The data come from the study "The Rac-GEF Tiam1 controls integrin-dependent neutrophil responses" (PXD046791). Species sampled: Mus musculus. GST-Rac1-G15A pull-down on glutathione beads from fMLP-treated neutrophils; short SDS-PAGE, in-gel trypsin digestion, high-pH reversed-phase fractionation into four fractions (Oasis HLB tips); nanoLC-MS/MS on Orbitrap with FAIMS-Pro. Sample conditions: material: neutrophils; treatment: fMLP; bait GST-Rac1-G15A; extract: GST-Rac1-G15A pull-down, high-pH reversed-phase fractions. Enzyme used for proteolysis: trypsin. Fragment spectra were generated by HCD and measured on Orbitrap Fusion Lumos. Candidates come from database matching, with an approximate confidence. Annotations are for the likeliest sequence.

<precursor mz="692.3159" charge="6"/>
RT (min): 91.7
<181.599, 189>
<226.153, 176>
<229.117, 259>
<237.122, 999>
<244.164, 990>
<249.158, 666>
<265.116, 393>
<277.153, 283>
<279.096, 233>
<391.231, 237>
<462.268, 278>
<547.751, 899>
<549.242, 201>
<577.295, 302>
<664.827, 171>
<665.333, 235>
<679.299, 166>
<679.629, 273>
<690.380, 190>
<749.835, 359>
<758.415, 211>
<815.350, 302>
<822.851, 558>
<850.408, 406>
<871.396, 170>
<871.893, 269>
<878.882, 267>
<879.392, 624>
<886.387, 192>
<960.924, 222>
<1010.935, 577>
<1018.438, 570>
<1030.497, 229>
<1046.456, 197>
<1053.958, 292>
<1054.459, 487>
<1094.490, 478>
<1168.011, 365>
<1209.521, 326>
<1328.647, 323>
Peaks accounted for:
y_2 +PK: 244.164
y_3 +F: 391.231
y_4 +A: 462.268
y_5 +D: 577.295
y_6 +L: 690.380
y_7 +C[+57.0215]: 850.408
y_9 +PM[+15.9949]: 1094.490
y_9²⁺: 547.751
y_10 +D: 1209.521
b_2 +TY: 265.116
b_14²⁺: 822.851
b_15²⁺ +L: 879.392
b_16²⁺ +Y: 960.924
b_17²⁺ +D: 1018.438
b_17³⁺: 679.299
b_18²⁺ +A: 1053.958
b_20²⁺ +LD: 1168.011
y_2-H2O: 226.153
y_9-CH4SO: 1030.497
a_2: 237.122
int LD: 229.117
int YL-CO: 249.158
int YL: 277.153
int YD: 279.096
b_17³⁺ 13C: 679.629
b_18²⁺ 13C: 1054.459
Sequences that fit:
  TYLNGDHVTHPDFM[+15.9949]LYDALDVVLYMDPM[+15.9949]C[+57.0215]LDAFPK	0.90
PTMs: oxidation on M14, oxidation on M28 and carbamidomethylation on C29
Calculated mass: 4147.8716 Da
Intensity explained: 75%
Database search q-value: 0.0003
Protein: Glutathione S-transferase class-mu 26 kDa isozyme (P08515)
Residues: 141-175
Taxon: Schistosoma japonicum
Measured neutral mass: 4147.852 Da